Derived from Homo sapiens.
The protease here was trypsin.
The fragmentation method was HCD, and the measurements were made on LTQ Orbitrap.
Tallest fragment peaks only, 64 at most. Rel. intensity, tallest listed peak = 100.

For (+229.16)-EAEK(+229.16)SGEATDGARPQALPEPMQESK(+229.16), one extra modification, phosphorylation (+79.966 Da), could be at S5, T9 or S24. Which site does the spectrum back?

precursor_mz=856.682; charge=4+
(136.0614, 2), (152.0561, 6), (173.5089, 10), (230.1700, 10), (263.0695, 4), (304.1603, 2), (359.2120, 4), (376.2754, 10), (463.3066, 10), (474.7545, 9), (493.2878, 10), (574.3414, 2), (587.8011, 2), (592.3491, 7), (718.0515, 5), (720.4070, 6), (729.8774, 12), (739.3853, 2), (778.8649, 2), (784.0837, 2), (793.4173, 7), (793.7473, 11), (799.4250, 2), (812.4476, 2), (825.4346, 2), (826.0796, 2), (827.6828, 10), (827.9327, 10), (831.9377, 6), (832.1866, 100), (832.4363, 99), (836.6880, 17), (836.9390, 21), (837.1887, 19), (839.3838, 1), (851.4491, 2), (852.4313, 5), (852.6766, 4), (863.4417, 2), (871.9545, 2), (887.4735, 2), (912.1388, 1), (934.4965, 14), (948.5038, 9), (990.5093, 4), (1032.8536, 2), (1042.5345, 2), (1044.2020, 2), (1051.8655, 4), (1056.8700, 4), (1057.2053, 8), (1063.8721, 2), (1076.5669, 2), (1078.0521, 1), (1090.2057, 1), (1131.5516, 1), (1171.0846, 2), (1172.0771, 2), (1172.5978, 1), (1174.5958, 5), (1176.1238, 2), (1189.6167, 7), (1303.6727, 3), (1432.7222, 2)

(+229.16)-EAEK(+229.16)S(+79.97)GEATDGARPQALPEPMQESK(+229.16), modified at S5. Take y17^2+ at 1042.5345, y18^2+ at 1078.0521 and y20^2+ at 1171.0846: this evidence fits S5 and not T9. Looking at y2 at 463.3066, y15^2+ at 934.4965 and y6 at 948.5038, the match is with S5, not with S24.

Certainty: 99%
Identified fragments: intact tag = 230.1700 | b1 = 359.2120 | y1 = 376.2754 | y2 = 463.3066 | y6^2+ = 474.7545 | b5-98^2+ = 493.2878 | y3-18 = 574.3414 | y8^2+ = 587.8011 | y3 = 592.3491 | y4 = 720.4070 | b10-98^2+ = 729.8774 | b10^2+ = 778.8649 | b19^3+ = 826.0796 | precursor-98^4+ = 832.1866 | precursor-98^4+ iso1 = 832.4363 | y5 = 851.4491 | precursor-17^4+ = 852.4313 | precursor-17^4+ iso1 = 852.6766 | b13-98^2+ = 871.9545 | y15^2+ = 934.4965 | y6 = 948.5038 | y17^2+ = 1042.5345 | b17-98^2+ = 1076.5669 | y18^2+ = 1078.0521 | y20^2+ = 1171.0846 | y8 = 1174.5958 | b19-98^2+ = 1189.6167 | b21-98^2+ = 1303.6727